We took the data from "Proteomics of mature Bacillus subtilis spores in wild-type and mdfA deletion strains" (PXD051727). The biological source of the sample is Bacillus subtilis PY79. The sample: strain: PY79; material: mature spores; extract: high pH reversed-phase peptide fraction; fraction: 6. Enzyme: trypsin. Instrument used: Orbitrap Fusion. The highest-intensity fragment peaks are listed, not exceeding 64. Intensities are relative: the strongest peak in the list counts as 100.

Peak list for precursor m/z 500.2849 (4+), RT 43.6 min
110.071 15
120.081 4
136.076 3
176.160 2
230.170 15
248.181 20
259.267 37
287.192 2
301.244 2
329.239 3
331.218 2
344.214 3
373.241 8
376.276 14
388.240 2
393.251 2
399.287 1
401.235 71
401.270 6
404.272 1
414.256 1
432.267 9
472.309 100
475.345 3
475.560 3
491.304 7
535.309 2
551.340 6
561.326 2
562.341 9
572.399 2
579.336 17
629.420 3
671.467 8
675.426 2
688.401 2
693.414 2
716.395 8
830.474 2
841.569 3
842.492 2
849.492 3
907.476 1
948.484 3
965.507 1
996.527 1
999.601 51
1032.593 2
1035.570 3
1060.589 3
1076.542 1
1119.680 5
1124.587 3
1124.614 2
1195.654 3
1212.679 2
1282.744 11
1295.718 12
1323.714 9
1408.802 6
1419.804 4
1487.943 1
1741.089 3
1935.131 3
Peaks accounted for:
m/z 376.276: y1 +K(tmt)
m/z 562.341: y3 +EG
m/z 331.218: b1 +(tmt)-T
m/z 432.267: b2 +T
m/z 579.336: b3 +F
m/z 414.256: b2-18
m/z 561.326: b3-18
m/z 404.272: a2
m/z 551.340: a3
m/z 120.081: immonium F
m/z 136.076: immonium Y
m/z 230.170: cleaved tag
Candidates, best first:
* (tmt)-TTFYSK(tmt)VEEGK(tmt) and a sodium ion in place of a proton (+21.982 Da), position not fixed by the fragments [40%]
* something else [60%]
Neutral mass: 1997.110 Da